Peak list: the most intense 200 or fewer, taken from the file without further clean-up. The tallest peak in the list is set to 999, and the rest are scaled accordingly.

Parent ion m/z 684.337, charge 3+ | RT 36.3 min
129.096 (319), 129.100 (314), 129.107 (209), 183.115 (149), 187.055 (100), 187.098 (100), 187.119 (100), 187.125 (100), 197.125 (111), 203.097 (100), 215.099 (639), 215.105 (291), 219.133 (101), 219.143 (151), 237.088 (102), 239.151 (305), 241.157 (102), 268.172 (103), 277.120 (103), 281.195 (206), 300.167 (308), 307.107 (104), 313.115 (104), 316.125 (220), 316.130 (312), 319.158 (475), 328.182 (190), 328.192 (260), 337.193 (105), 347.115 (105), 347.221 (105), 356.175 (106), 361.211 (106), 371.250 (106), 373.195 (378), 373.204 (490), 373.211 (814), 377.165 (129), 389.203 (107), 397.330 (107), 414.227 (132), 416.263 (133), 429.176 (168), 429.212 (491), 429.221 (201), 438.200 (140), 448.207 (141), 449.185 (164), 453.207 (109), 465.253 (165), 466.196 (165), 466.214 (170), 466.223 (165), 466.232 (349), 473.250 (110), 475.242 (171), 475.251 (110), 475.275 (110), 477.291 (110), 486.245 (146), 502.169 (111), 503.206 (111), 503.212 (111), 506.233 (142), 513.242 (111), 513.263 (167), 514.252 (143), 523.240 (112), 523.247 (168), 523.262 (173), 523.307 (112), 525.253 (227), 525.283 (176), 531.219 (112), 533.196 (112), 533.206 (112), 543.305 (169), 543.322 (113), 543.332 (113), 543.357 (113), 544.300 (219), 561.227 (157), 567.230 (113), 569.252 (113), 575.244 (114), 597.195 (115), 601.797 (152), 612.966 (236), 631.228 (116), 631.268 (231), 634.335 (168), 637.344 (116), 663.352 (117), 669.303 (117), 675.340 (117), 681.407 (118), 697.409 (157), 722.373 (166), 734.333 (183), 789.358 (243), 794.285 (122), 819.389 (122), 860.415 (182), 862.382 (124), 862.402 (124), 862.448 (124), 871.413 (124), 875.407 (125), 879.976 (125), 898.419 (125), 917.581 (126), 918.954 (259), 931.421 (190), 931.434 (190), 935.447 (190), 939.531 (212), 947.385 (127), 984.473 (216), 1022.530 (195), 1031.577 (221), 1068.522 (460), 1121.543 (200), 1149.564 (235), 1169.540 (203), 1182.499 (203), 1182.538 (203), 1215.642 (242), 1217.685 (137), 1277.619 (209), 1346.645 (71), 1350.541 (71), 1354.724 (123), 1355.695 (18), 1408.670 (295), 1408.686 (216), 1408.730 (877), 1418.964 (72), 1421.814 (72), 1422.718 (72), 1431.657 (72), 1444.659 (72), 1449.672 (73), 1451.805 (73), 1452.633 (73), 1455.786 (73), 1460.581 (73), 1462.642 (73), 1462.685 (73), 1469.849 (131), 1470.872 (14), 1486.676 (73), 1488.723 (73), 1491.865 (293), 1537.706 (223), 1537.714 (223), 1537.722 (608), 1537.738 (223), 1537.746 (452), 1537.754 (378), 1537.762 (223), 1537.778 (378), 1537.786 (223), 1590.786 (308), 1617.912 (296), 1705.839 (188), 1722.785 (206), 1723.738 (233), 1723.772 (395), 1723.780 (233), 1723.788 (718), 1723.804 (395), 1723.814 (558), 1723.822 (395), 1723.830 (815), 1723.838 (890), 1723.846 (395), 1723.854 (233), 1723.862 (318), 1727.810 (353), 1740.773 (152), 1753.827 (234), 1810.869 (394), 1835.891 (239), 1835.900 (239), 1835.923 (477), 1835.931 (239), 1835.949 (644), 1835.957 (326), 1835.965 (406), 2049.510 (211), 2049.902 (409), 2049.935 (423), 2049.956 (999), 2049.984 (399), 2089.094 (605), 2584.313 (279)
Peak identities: 319.16 y_3+ | 466.23 y_4+ | 860.42 y_7+ | 931.42 y_8+ | 466.21 y_8++ | 1068.52 y_9+ | 1182.54 y_10+ | 1408.69 y_12+ | 1537.74 y_13+ | 1723.82 y_14+ | 862.40 y_14++ | 918.95 y_15++ | 612.97 y_15+++ | 215.11 b_2+ | 328.18 b_3+ | 514.25 b_4+ | 448.21 y_4-H2O+ | 449.19 y_4-NH3+ | 1277.62 y_11-H2O+ | 1705.84 y_14-H2O+ | 1431.66 b_12-NH3+
Matches:
  DVIWELLNHAQEHFGKD (confidence 0.90)
PTMs: none; Molecular formula: C93H135N25O28; Explained intensity: 11%; Bond coverage: 10 of 16; Source protein: Serotransferrin (TF, Q29443); Protein positions: 284-300; Species: Bos taurus; Neutral mass: 2049.989 Da; Order not shown by the fragments: D1-V2, Q11-H13, G15-D17

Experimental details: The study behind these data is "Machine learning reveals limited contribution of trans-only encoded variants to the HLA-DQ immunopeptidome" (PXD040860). The biological source of the sample is Homo sapiens. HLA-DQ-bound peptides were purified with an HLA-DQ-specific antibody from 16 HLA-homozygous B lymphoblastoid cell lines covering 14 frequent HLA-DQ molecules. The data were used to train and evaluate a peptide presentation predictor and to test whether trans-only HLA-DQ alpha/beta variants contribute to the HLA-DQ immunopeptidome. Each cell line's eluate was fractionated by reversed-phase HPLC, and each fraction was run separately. Conditions of this sample: run type: fraction series; strain: IHW09013; material: HLA-homozygous B lymphoblastoid cells; medium: RPMI with 15% fetal bovine serum and sodium pyruvate; extract: HLA-DQ-bound peptides (SPVL3 antibody affinity eluate); fraction: RP-HPLC fraction 26. There was no protease digestion in this experiment. What were the spectra measured on? TripleTOF 5600.